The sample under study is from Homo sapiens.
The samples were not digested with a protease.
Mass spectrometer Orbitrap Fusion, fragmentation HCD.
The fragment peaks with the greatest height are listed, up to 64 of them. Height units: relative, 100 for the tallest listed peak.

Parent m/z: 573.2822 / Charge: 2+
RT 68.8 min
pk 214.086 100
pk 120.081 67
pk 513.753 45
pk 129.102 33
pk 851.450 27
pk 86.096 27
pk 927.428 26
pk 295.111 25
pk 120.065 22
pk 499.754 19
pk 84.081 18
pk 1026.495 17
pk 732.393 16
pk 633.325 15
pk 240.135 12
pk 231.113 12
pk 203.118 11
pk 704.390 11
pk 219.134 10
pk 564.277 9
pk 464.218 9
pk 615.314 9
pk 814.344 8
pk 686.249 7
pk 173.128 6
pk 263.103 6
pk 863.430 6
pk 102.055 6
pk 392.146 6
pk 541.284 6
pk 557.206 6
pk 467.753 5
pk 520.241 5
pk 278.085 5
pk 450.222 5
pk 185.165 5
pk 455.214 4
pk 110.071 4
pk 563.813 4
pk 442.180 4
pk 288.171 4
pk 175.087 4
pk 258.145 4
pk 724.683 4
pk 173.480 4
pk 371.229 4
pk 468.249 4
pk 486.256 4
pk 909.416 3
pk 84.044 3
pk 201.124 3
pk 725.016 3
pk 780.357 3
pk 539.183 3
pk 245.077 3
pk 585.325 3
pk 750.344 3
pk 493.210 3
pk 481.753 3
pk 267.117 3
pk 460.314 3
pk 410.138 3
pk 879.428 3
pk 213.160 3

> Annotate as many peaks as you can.
120.065: y1
219.134: y2
460.314: y4
851.450: y7
295.111: b2
442.180: b3
557.206: b4
686.249: b5
814.344: b6
927.428: b7
464.218: b7++
1026.495: b8
513.753: b8++
102.055: y1-H2O
201.124: y2-H2O
231.113: b2-CH4SO
493.210: b4-CH4SO
750.344: b6-CH4SO
863.430: b7-CH4SO
909.416: b7-H2O
455.214: b7-H2O++
267.117: a2
541.284: p-CH4SO++
564.277: p-H2O++
185.165: int. LV-CO
213.160: int. LV
240.135: int. EK-H2O
245.077: int. DE
258.145: int. EK
263.103: int. FD
371.229: int. EKL
392.146: int. FDE
410.138: int. M[Oxidation]FD
486.256: int. DEKL
520.241: int. FDEK
539.183: int. M[Oxidation]FDE
84.044: E-H2O immonium
84.081: K-NH3 immonium
86.096: L/I immonium
120.081: F immonium

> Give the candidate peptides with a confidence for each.
- FM[Oxidation]FDEKLVT 0.99

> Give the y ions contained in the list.
y1, y2, y4 and y7.

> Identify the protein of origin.
Serine/threonine-protein phosphatase 6 catalytic subunit (PPP6C, O00743), residues 246 to 254.

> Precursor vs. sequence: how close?
+2.1 ppm, based on a calculated m/z of 573.2810.

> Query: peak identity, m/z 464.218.
For m/z 464.218, the assignment is b7++: the first 7 residues (FMFDEKL), charge 2+.